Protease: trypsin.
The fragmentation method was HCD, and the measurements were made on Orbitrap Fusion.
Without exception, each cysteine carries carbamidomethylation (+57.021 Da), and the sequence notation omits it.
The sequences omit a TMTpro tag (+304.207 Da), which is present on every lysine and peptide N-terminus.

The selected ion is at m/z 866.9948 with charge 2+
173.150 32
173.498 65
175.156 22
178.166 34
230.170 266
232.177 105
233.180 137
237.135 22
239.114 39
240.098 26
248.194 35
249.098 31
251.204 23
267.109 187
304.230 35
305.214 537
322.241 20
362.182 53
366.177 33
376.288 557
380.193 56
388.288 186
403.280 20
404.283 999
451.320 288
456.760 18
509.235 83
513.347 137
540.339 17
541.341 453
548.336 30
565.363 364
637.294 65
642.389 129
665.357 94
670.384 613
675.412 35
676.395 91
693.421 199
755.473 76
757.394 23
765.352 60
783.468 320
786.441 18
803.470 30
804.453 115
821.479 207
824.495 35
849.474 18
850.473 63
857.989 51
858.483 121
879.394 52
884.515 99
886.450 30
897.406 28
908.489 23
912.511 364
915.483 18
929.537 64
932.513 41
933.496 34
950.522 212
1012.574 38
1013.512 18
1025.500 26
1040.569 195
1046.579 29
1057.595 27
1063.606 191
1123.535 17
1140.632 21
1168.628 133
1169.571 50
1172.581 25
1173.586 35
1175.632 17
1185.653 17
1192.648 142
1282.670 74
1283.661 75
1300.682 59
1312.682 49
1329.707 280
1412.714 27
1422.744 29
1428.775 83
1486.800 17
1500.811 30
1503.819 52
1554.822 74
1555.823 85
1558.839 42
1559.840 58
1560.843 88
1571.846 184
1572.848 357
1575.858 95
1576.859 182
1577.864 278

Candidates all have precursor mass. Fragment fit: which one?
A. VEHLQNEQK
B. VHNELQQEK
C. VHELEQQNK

Choice C (VHELEQQNK). b and y ions matched to peaks: 9 for A, 7 for B and 18 for C.

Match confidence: 99%
Matched peaks:
ion	m/z
int HE-CO	239.114
int HE-H2O	249.098
int HE	267.109
tag ion	305.214
int HEL-H2O	362.182
a1+	376.288
int HEL	380.193
b1+	404.283
y1+	451.320
b5++	456.760
int HELE	509.235
a2+	513.347
b2+	541.341
y2-NH3+	548.336
y2+	565.363
a3+	642.389
y8++	665.357
b3+	670.384
y3-H2O+	675.412
y3-NH3+	676.395
y3+	693.421
a4+	755.473
b4+	783.468
y4-H2O+	803.470
y4-NH3+	804.453
y4+	821.479
prec-H2O++	857.989
prec-NH3++	858.483
a5+	884.515
b5+	912.511
y5-H2O+	932.513
y5-NH3+	933.496
y5+	950.522
a6+	1012.574
b6+	1040.569
y6-NH3+	1046.579
y6+	1063.606
a7+	1140.632
b7+	1168.628
y7-NH3+	1175.632
y7+	1192.648
b8+	1282.670
y8-NH3+	1312.682
y8+	1329.707